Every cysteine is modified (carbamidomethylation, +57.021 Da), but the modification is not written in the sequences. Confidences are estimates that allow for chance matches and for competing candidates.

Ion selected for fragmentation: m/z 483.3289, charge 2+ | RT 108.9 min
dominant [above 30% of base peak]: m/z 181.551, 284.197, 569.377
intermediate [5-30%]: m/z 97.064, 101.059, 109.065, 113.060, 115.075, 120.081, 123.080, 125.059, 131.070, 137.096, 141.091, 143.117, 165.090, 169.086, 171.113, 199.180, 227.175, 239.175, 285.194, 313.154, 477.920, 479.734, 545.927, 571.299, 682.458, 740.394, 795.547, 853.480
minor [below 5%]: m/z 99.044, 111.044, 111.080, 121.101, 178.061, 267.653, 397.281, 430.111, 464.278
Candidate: GLLLPLLAR
Confidence: low
Precursor neutral mass: 964.643 Da
Peak annotations:
143.117	a2
171.113	b2
199.180	internal LL-CO
227.175	internal LL
284.197	b3
285.194	y5++
397.281	b4
569.377	y5
682.458	y6
795.547	y7

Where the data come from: Species: Mus musculus. The sample: strain: immortalized bone-marrow-derived macrophages (iBMDM); material: cells; genotype: wild type; treatment: Pam3CSK4 priming then transfected Kdo2-lipid A (double stimulation); time: 6 h priming then 24 h transfection. Digested with trypsin. Note that the data were acquired on LTQ Orbitrap Elite with HCD fragmentation.